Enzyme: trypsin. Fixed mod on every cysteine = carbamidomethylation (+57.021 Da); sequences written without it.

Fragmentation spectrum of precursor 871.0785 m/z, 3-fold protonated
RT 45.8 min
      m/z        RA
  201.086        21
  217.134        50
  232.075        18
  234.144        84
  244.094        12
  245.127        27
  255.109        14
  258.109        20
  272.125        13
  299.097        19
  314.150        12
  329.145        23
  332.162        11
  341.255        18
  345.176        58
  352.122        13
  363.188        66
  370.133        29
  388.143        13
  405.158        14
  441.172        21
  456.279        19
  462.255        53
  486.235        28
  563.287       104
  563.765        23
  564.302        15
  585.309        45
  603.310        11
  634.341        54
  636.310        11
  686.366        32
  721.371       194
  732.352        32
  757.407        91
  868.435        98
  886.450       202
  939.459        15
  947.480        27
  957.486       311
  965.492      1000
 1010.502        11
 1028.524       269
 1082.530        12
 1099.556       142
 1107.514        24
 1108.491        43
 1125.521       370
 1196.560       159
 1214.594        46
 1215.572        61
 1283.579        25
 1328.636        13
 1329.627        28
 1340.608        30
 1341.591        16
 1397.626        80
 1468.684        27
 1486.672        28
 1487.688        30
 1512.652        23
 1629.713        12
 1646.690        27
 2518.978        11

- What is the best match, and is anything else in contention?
  KVLDETAEAAAN[Deamidated]GGSACPFSATVESK, 0.99

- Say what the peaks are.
  - 201.086: internal AE
- 217.134: internal PF-CO
- 232.075: internal AC
- 234.144: y2
- 244.094: internal AN[Deamidated]G
- 245.127: internal PF
- 258.109: internal AAN[Deamidated]
- 272.125: internal AEA
- 314.150: internal PFS-H2O
- 329.145: internal AAAN[Deamidated]
- 332.162: internal PFS
- 341.255: b3
- 345.176: y3-H2O
- 363.188: y3
- 405.158: internal CPF
- 456.279: b4
- 462.255: y4
- 603.310: internal PFSATV
- 634.341: y6
- 636.310: b13^2
- 686.366: b6
- 721.371: y7
- 757.407: b7
- 868.435: y8
- 886.450: b8
- 947.480: y9-H2O
- 957.486: b9
- 965.492: y9
- 1010.502: b10-H2O
- 1028.524: b10
- 1082.530: b11-NH3
- 1099.556: b11
- 1107.514: y10-H2O
- 1108.491: y10-NH3
- 1125.521: y10
- 1196.560: y11
- 1214.594: b12
- 1283.579: y12
- 1328.636: b14
- 1340.608: y13
- 1397.626: y14
- 1468.684: b16-H2O
- 1512.652: y15
- 1629.713: b17-NH3

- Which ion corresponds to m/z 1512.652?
  Peak at m/z 1512.652, assigned y15: the last 15 residues (NGGSACPFSATVESK), charge 1+.

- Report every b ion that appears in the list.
  b3, b4, b6, b7, b8, b9, b10, b11, b12, b13 and b14.